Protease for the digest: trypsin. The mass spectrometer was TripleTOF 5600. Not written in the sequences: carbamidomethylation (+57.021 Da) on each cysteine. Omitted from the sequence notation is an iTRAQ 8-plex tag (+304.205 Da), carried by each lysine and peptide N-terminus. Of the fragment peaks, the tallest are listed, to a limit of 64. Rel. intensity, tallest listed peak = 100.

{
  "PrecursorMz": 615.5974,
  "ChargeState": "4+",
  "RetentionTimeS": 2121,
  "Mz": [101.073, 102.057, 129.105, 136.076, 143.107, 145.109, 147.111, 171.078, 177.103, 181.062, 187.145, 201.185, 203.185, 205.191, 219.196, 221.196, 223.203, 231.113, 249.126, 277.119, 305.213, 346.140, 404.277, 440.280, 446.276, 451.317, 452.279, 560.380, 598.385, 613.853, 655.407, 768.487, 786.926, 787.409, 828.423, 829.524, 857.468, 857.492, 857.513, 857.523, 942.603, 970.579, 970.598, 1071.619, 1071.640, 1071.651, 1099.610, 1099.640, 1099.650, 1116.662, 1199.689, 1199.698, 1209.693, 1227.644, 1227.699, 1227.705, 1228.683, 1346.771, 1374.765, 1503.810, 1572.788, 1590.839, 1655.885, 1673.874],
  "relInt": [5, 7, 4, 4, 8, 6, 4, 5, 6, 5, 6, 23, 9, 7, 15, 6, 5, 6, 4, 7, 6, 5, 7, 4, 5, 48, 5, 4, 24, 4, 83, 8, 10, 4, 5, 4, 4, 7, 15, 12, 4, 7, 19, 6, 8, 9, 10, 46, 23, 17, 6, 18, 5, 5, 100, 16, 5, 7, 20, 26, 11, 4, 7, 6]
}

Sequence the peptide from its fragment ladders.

Precursor: m/z 615.5974; charge: 4+; neutral mass: 2458.360 Da.

Reading from the C-terminal end, the y series starts at water plus a proton (19.018):
y1 451.317: +432.299 = K(+304.21)
y2 598.385: +147.068 = F
y3 655.407: +57.022 = G
y4 768.487: +113.080 = L/I
Delta (MH+ - last y): 1690.88 = a gap, not read here

The b-ion series, read from the N-terminus, with a start of 1.007 (one proton):
b1 404.277: +403.270 = V with the terminal +304.21
b2 560.380: +156.103 = R
b 857.513: +297.133 = a gap, not read here
b 970.598: +113.085 = L/I
b 1099.640: +129.042 = E
b 1227.699: +128.059 = Q
b 1374.765: +147.066 = F
b 1503.810: +129.045 = E
b 1590.839: +87.029 = S

Between the cleavages of b 1590.839 and y 768.487, by the precursor mass: 101.05 = T

Partial sequence: VR<297.133>LEQFESTLGFK. L is written for L/I.

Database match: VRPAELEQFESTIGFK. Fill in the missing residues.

- PAE: calculated 297.132, observed 297.133
Its calculated mass is 2458.368 Da, and the precursor gives 2458.360.

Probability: 99%
What each peak is: b8 (1227.699) | y3 (655.407) | y1 (451.317) | b7 (1099.640) | b10 (1503.810) | y2 (598.385) | b9 (1374.765) | b6 (970.598) | a8 (1199.698) | b5 (857.513) | b11-H2O²⁺ (786.926) | a7 (1071.640) | y4 (768.487) | a9 (1346.771) | int FE (277.119) | b1 (404.277) | b12-H2O (1673.874) | whole tag (305.213) | b8-H2O (1209.693) | b11 (1590.839) | b11-NH3²⁺ (787.409) | b2 (560.380) | a5 (829.524) | a6 (942.603)